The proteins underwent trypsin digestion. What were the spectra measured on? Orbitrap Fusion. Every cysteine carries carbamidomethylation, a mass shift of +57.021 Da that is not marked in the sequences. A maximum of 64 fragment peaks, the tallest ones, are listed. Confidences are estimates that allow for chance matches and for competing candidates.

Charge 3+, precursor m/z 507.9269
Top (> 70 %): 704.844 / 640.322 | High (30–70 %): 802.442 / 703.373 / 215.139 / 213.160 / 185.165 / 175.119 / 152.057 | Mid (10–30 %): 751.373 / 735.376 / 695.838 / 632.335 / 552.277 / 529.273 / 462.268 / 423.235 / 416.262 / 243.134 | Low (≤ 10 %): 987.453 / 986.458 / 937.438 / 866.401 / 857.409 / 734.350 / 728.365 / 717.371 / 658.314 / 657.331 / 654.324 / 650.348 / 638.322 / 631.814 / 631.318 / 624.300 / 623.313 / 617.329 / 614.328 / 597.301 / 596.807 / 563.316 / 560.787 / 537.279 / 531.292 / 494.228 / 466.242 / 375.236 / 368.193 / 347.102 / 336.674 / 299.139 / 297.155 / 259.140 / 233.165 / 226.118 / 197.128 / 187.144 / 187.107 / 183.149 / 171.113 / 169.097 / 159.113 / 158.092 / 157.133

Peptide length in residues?
13 residues.

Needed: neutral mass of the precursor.
Take the m/z, subtract 1.00728, multiply what remains by 3, and you get 1520.759 Da.

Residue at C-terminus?
R = arginine.

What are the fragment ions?
m/z 158.092: y1-17
m/z 159.113: int(SV-28)
m/z 169.097: int(SV-18)
m/z 175.119: y1
m/z 187.107: int(SV)
m/z 215.139: a2
m/z 243.134: b2
m/z 259.140: y2-17
m/z 423.235: y3
m/z 552.277: y4
m/z 596.807: y10(2+)
m/z 623.313: y5
m/z 631.318: y11-18(2+)
m/z 631.814: y11-17(2+)
m/z 640.322: y11(2+)
m/z 695.838: y12-18(2+)
m/z 704.844: y12(2+)
m/z 734.350: y6-17
m/z 751.373: y6
m/z 866.401: y7
m/z 937.438: y8

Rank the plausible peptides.
IESVRADQAEFTR
Confidence: 99%
Probable second peptide in the scan: IFTLHADHEQNASTSTVR [z=4] - y3 375.236, y4 462.268, y5 563.316, y6 650.348